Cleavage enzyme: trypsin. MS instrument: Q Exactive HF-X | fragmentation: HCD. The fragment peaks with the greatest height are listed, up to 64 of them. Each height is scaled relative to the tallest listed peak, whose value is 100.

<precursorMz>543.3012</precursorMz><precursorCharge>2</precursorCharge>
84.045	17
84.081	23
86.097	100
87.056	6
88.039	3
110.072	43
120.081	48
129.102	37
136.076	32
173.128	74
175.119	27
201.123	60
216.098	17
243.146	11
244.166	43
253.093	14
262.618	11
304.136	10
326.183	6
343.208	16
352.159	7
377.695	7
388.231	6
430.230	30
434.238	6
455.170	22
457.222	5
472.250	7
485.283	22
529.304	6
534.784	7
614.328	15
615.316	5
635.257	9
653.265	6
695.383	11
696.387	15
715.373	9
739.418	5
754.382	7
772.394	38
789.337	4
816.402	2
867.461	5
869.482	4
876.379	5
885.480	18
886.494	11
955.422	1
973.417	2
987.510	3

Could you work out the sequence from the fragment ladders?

Since the precursor at m/z 543.3012 has charge 2+, its neutral mass is 1084.588 Da.

y series | from C-terminus | start H2O + H+ (19.018):
y1 175.119: +156.101 = R
y3 343.208: +168.089 = possibly A + P
y4 472.250: +129.042 = E
y6 614.328: +142.078 = maybe A + A
y7 715.373: +101.045 = T
y8 772.394: +57.021 = G
y9 885.480: +113.086 = L/I
Delta (MH+ - last y): 200.12 = possibly L/I + S, or T + V

That gives (200.12 Da)LGT(142.078 Da)E(168.089 Da)R; these steps do not settle the rest. Each L may be isoleucine.

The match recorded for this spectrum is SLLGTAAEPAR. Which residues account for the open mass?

200.12 Da is SL, whose residues add up to 200.116.
142.078 Da is AA, whose residues add up to 142.074.
168.089 Da is PA, whose residues add up to 168.090.
Whole peptide: calculated 1084.588 Da, measured 1084.588.

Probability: 99%
Fragment assignments: 84.045 is Imm-E-H2O | 86.097 is Imm-L/I | 173.128 is a2 | 175.119 is y1 | 201.123 is b2 | 326.183 is y3-NH3 | 343.208 is y3 | 377.695 is y8-H2O++ | 434.238 is y9-H2O++ | 472.250 is y4 | 534.784 is p-NH3++ | 614.328 is y6 | 715.373 is y7 | 754.382 is y8-H2O | 772.394 is y8 | 867.461 is y9-H2O | 885.480 is y9